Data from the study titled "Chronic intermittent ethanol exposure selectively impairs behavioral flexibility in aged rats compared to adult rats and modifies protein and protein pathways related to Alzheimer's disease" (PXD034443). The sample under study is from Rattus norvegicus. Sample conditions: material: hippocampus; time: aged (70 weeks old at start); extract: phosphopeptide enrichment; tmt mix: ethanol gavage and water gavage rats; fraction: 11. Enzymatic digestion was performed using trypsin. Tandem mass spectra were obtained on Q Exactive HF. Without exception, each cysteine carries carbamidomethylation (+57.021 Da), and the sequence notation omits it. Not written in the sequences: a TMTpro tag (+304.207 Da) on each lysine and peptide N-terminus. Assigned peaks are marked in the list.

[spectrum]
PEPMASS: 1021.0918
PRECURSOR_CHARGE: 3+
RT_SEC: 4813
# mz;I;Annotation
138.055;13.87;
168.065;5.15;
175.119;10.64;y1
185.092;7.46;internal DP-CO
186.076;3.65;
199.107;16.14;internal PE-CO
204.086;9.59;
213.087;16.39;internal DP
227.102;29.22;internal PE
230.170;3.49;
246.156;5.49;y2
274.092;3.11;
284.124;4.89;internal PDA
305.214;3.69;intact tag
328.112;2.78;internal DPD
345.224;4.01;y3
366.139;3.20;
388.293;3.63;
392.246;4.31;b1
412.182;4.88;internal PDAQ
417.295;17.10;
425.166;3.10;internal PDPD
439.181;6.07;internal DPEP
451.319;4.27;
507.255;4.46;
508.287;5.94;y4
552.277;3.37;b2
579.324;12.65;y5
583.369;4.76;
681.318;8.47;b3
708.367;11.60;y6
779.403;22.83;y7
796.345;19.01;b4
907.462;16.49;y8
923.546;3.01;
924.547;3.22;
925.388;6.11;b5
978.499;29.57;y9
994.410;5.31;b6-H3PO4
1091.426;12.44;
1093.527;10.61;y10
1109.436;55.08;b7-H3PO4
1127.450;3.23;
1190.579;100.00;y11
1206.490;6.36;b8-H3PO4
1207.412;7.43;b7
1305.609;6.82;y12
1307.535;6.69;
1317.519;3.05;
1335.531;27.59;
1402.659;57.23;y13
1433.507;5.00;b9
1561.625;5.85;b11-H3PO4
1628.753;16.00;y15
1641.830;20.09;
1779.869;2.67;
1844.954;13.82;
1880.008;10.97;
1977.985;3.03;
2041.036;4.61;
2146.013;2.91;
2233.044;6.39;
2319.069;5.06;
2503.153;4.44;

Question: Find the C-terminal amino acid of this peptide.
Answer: R = arginine.

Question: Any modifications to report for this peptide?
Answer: Yes. Present: phosphorylation on S6.

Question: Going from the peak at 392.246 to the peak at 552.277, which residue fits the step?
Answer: The peaks are 160.031 apart, matching cysteine (C) with carbamidomethylation with residue mass 160.031.

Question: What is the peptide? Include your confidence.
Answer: SCEDES[Phospho]DPEPEPDPDAQAEAYVAR
P(correct): 99%

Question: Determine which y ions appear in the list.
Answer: y1, y2, y3, y4, y5, y6, y7, y8, y9, y10, y11, y12, y13 and y15.